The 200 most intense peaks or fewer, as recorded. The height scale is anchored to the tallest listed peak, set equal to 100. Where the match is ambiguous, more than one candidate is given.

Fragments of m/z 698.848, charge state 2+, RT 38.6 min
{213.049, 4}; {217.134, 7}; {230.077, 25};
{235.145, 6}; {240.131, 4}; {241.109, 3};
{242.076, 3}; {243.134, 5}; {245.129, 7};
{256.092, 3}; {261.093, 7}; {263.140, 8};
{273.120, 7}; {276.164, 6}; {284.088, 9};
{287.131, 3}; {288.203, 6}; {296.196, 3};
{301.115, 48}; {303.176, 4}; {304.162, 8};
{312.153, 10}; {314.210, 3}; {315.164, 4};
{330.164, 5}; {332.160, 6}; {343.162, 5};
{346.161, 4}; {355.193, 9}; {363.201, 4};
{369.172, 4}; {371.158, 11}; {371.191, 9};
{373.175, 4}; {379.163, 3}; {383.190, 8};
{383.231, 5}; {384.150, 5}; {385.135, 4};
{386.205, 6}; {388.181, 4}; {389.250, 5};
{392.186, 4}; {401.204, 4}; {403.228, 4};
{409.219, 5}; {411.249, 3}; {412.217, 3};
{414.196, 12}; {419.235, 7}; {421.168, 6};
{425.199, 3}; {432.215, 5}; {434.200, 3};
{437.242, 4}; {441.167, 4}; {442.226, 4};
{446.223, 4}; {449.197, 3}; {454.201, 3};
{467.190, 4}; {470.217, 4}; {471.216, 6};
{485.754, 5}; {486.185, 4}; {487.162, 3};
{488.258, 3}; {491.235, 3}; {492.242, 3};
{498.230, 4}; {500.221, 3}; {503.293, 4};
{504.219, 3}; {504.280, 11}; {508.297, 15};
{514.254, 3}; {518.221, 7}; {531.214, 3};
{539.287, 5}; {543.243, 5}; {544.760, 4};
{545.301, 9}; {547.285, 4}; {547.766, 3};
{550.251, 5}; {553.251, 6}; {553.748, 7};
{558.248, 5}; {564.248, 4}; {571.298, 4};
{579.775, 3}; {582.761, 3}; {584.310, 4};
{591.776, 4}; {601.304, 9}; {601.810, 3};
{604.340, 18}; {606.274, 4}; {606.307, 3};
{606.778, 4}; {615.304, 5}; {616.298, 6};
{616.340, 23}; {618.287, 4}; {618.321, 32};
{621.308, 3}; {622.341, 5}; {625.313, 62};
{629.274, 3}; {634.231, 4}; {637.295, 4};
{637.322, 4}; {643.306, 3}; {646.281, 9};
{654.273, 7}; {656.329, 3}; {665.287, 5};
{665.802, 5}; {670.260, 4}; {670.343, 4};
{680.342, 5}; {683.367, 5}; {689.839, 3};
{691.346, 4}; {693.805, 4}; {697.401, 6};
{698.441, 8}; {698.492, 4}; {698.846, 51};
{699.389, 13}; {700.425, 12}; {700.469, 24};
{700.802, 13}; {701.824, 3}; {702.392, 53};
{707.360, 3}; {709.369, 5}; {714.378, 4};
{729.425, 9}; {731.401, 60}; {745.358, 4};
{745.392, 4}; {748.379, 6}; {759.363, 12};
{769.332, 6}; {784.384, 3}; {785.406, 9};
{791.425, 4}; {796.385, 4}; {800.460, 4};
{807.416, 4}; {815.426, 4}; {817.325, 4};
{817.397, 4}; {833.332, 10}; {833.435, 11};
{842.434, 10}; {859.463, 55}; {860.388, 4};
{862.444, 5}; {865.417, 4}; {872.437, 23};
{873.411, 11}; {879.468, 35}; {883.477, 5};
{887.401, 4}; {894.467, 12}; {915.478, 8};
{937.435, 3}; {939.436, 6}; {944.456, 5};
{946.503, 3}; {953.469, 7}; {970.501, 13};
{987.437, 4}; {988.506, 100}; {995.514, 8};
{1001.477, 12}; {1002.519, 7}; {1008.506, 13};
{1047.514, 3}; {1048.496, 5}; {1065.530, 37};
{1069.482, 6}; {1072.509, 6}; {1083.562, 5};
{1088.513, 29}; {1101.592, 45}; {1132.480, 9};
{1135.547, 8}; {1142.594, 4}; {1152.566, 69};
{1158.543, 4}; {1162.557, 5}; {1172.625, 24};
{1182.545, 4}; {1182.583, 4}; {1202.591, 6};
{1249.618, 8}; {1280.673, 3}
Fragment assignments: 217.13 a(2); 245.13 b(2); 276.16 y(2); 304.16 a(3); 332.16 b(3); 371.16 internal-PSGE; 389.25 y(3); 421.17 internal-SGEF; 500.22 b(5)-H2O; 503.29 y(4); 518.22 b(5); 604.34 y(5); 616.30 y(11)-H2O^2+; 625.31 y(11)^2+; 637.30 a(6); 646.28 internal-PSGEFQ; 665.29 b(6); 689.84 precursor-H2O^2+; 698.85 precursor^2+; 862.44 y(7)-NH3; 879.47 y(7); 1008.51 y(8); 1047.51 y(9)-H2O; 1048.50 y(9)-NH3; 1065.53 y(9); 1135.55 y(10)-NH3; 1152.57 y(10); 1249.62 y(11)
Possible sequences:
  FPSGEFQTNITR, almost certain
Chemical formula: C62H93N17O20; Calculated monoisotopic mass: 1395.6783 Da; Explained intensity: 23%; Bonds covered: 10 of 11; Residues whose order the peaks leave open: T11-R12

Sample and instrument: Taxon: Arabidopsis thaliana. The enzyme used for digestion was trypsin. Acquisition instrument: maXis.